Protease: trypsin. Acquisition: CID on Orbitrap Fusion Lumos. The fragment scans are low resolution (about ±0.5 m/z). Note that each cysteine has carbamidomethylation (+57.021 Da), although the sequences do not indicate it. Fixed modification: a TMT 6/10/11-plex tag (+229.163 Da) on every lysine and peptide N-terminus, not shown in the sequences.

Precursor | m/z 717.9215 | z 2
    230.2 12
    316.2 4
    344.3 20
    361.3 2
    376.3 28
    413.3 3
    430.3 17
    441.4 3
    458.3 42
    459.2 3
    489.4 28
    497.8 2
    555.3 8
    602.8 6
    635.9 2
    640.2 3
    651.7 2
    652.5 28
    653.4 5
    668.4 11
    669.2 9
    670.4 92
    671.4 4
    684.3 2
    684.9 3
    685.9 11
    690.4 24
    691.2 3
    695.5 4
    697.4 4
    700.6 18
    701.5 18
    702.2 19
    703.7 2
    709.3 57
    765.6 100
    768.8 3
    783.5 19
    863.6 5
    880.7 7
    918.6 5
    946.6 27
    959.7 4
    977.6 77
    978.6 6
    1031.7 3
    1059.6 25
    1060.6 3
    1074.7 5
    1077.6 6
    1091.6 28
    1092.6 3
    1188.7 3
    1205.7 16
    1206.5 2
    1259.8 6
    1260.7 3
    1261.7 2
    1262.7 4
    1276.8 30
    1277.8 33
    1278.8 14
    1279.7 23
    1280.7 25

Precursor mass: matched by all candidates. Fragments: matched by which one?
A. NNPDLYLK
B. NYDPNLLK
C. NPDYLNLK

The answer is A, NNPDLYLK.

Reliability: near certain
Fragment ions: 316.2 (a1), 344.3 (b1), 376.3 (y1), 430.3 (a2), 441.4 (b2-NH3), 458.3 (b2), 459.2 (b2 M+1), 489.4 (y2), 555.3 (b3), 652.5 (y3), 670.4 (b4), 671.4 (b4 M+1), 709.3 (parent-H2O^2), 765.6 (y4), 783.5 (b5), 863.6 (y5-NH3), 880.7 (y5), 918.6 (a6), 946.6 (b6), 959.7 (y6-H2O), 977.6 (y6), 978.6 (y6 M+1), 1031.7 (a7), 1059.6 (b7), 1060.6 (b7 M+1), 1074.7 (y7-NH3), 1091.6 (y7), 1092.6 (y7 M+1)